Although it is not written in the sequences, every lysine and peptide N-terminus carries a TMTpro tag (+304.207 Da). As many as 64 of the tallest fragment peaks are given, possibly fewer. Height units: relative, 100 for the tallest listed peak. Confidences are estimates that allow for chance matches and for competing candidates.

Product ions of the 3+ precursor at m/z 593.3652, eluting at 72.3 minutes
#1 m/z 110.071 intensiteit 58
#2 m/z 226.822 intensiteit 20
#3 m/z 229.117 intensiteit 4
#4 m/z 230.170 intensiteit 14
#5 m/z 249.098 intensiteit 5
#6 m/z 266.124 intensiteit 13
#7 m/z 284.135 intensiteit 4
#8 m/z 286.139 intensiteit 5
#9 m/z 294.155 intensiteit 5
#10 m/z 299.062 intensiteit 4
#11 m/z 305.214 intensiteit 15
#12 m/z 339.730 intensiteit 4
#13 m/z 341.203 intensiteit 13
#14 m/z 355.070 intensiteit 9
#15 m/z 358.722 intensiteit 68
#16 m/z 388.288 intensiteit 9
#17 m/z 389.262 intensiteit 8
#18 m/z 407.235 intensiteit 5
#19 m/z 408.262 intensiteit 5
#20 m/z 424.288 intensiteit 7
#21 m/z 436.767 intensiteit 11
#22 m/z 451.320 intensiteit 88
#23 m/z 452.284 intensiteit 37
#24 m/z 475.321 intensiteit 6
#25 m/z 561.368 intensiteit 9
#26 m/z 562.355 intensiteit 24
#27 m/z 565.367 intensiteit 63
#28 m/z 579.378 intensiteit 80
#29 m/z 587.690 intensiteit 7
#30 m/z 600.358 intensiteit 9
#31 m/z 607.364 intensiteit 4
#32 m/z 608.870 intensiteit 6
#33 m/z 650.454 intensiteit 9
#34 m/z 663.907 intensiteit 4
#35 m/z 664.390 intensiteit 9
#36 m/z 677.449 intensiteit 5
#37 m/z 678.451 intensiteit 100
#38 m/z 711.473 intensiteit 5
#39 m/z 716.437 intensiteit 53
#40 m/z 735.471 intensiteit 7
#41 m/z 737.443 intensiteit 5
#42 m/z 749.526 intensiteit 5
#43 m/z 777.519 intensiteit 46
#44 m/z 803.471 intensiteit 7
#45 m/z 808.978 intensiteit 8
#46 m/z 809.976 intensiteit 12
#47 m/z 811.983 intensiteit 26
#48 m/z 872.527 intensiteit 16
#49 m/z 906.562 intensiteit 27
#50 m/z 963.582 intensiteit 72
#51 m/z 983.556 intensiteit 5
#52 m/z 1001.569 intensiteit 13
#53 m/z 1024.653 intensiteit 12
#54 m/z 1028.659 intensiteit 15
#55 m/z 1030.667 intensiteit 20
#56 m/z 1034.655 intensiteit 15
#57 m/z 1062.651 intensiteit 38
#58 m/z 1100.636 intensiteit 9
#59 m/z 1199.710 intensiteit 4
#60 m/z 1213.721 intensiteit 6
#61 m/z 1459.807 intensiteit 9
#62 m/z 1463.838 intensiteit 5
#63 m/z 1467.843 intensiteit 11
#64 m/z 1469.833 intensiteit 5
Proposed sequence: FLLVEGVHQK
Confidence in the match: 0.99
Theoretical neutral mass: 1777.0747 Da | Error: -0.5 ppm | Cleavages seen: 9 of 9 | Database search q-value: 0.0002 | Observed mass: 1777.074 Da | Order taken from the database: none
Identified fragments: Imm-H (110.071) | int(VE) (229.117) | int(HQ) (266.124) | int(VEG) (286.139) | int(GVH) (294.155) | cleaved tag (305.214) | y_3++ (358.722) | a_1 (424.288) | y_5++ (436.767) | y_1 (451.320) | b_1 (452.284) | y_2-H2O (561.368) | y_2-NH3 (562.355) | b_2 (565.367) | y_2 (579.378) | prec-NH3+++ (587.690) | b_8++ (600.358) | y_8++ (607.364) | a_3 (650.454) | y_9++ (663.907) | b_9++ (664.390) | b_3 (678.451) | y_3 (716.437) | a_4 (749.526) | b_4 (777.519) | y_5 (872.527) | b_5 (906.562) | b_6 (963.582) | y_6-H2O (983.556) | y_6 (1001.569) | a_7 (1034.655) | b_7 (1062.651) | y_7 (1100.636) | b_8 (1199.710) | y_8 (1213.721)

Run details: The protease used was trypsin. Instrument: Orbitrap Fusion Lumos.